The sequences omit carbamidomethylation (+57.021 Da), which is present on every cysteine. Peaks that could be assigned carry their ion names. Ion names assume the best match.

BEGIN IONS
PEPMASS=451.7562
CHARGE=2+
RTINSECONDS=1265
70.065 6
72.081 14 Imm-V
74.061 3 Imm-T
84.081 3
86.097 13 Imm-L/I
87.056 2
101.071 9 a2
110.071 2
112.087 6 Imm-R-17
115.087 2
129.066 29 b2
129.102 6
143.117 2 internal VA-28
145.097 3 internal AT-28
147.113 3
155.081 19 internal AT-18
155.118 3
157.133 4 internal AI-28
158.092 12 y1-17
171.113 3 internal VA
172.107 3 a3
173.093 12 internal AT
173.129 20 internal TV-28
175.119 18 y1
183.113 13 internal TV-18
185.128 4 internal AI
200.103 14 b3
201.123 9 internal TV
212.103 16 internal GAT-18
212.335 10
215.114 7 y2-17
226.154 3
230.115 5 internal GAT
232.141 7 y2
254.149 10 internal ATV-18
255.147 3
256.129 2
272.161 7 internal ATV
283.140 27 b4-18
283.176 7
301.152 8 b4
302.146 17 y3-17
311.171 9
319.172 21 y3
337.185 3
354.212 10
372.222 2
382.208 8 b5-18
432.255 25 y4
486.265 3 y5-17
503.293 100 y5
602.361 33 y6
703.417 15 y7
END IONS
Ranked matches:
1. AGATVAISGR (confidence 99%)
Modifications: none; Formula: C37H67N13O13; Precursor mass error: -0.3 ppm; Backbone bonds with an ion: 8 of 9; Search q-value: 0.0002; Residues whose order the peaks leave open: A1-G2

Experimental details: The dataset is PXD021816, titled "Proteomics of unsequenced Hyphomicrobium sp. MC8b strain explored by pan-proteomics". Sample origin: Hyphomicrobium sp. MC8b. The digesting enzyme was trypsin. Run on Q Exactive HF.